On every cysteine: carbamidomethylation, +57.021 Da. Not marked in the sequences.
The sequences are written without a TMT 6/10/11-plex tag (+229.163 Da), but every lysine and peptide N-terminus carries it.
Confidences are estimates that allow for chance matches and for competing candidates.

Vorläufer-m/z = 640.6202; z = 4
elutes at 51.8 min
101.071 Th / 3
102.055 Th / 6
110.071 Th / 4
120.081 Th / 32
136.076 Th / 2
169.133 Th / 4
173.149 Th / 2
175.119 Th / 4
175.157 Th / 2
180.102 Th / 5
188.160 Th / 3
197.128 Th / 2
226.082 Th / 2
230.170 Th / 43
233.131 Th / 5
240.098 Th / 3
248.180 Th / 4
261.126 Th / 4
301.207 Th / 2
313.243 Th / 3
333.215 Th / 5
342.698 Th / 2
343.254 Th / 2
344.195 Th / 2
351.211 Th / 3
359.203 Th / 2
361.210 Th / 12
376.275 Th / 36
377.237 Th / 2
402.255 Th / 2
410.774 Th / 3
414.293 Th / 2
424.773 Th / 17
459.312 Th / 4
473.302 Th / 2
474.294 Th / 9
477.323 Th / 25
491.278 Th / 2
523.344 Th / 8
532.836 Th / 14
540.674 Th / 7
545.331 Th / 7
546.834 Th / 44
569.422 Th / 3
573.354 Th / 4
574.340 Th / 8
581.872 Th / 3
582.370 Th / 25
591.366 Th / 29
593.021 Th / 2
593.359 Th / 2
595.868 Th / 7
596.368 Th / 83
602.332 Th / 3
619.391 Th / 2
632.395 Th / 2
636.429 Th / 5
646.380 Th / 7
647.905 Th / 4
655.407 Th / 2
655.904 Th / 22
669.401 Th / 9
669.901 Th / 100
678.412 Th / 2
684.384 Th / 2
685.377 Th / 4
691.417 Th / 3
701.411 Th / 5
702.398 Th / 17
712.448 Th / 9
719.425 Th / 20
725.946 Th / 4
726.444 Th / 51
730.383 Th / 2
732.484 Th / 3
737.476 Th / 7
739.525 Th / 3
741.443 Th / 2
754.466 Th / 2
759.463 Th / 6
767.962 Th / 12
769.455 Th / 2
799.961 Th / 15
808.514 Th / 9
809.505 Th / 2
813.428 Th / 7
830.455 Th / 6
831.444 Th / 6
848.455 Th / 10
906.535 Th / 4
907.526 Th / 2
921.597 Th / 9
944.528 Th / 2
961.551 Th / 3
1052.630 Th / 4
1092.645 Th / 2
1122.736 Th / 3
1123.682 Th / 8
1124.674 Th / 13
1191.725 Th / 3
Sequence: FNKPFVFLM(ox)IEQNTK
P(correct): 99%
Other contenders: -
Mods: oxidation on M9; Molecular formula: C112[13C]12H194N23[15N]3O29S; Calculated monoisotopic mass: 2558.4539 Da; Precursor mass error: -0.9 ppm; Explained intensity: 63%; Cleavages seen: 13 of 14; Taxon: Homo sapiens; Order taken from the database: I10-E11
Assignments: 101.07 Q immonium | 102.06 E immonium | 120.08 F immonium | 230.17 cleaved tag | 233.13 int(LM(ox)-28) | 261.13 int(LM(ox)) | 344.20 int(PFV) | 351.21 y4-18^2+ | 376.28 y1 | 377.24 b1 | 424.77 b3^2+ | 459.31 y2-18 | 473.30 b4^2+ | 477.32 y2 | 491.28 b2 | 546.83 b5^2+ | 573.35 y3-18 | 574.34 y3-17 | 591.37 y3 | 596.37 b6^2+ | 602.33 y8-18^2+ | 669.90 b7^2+ | 701.41 y4-18 | 702.40 y4-17 | 719.43 y4 | 726.44 b8^2+ | 799.96 b9^2+ | 830.46 y5-18 | 831.44 y5-17 | 944.53 y6-17 | 961.55 y6 | 1191.73 b6
Probably mixed in: MLATLFK [z=2] - 474.29 b2 | 523.34 y2 | 545.33 b3 | 636.43 y3 | 646.38 b4 | 737.48 y4 | 759.46 b5 | 808.51 y5 | 906.54 b6 | 921.60 y6

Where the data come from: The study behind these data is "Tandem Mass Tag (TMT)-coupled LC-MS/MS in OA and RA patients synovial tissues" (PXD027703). The biological material was derived from Homo sapiens. The sample: run type: fraction series; material: synovial tissue; mixed groups: rheumatoid arthritis pools and osteoarthritis pools; extract: high pH reversed-phase peptide fraction. Protein cleavage by trypsin. Precursors were fragmented using HCD; instrument: Q Exactive.